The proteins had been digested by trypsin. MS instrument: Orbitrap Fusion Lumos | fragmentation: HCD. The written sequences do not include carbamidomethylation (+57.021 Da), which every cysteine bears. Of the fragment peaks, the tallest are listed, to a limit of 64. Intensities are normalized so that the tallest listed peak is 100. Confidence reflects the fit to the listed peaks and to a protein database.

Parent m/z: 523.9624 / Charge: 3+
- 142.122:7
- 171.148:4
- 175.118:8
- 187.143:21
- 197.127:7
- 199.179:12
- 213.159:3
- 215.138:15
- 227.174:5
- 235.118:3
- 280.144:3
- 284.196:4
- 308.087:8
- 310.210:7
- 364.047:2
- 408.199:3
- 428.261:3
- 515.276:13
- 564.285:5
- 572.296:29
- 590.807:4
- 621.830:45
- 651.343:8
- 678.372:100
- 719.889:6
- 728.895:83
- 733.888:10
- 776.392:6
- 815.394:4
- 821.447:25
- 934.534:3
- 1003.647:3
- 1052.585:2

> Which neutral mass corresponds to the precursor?
Neutral mass: 1568.865 Da; formula: (m/z − 1.00728) × 3.

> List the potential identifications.
ITLVNPRPEFVER
Confidence: very high, 99%
Close rivals: -

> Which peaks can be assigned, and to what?
y1+ +R at 175.118 | y6+ at 776.392 | y8++ +PR at 515.276 | y9++ +N at 572.296 | y10++ +V at 621.830 | y11++ +L at 678.372 | y12++ +T at 728.895 | b2+ +IT at 215.138 | y12-H2O++ at 719.889 | b2-H2O+ at 197.127 | b3-H2O+ at 310.210 | a2+ at 187.143 | internal LV at 213.159

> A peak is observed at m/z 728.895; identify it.
You are looking at y12++ at m/z 728.895, which corresponds to the last 12 residues (TLVNPRPEFVER), charge 2+.